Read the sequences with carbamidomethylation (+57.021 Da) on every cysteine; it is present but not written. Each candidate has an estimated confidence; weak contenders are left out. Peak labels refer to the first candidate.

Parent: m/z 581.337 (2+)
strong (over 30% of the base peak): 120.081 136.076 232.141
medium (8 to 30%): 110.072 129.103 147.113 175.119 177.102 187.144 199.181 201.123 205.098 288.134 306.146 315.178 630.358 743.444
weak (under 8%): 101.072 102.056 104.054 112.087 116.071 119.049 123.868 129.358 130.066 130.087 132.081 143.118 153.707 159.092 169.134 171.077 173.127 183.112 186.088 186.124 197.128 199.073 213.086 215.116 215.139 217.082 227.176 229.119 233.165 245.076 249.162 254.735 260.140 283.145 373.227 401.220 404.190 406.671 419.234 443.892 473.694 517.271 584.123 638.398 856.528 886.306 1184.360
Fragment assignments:
y1 +R	175.119
y2 +G	232.141
y4 +GD	404.190
y5 +L	517.271
y6 +L	630.358
y7 +I	743.444
y8 +I	856.528
b2 +GF	205.098
b3 +T	306.146
b4 +I	419.234
y2-NH3	215.116
b3-H2O	288.134
b4-H2O	401.220
a2	177.102
internal TI-CO	187.144
internal TI-H2O	197.128
internal II-CO	199.181
internal TI	215.139
internal II	227.176
imm. R-NH3	112.087
imm. F	120.081
Best hit: GFTIILLGDGR
Estimated probability: 0.99
Mods: none
Formula: C53H88N14O15
Calculated mass: 1160.6554 Da
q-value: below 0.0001
Protein match: Glycosyltransferase subfamily 4-like N-terminal domain-containing protein (HMPREF9195_00265, A0AA87NNJ1)
Residues the ladder does not order: G1-F2, G8-D9

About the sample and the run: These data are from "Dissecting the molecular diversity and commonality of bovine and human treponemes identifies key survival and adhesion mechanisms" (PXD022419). Experimental condition: material: cell pellet. Peptides were generated by digestion with trypsin. Instrument: Q Exactive.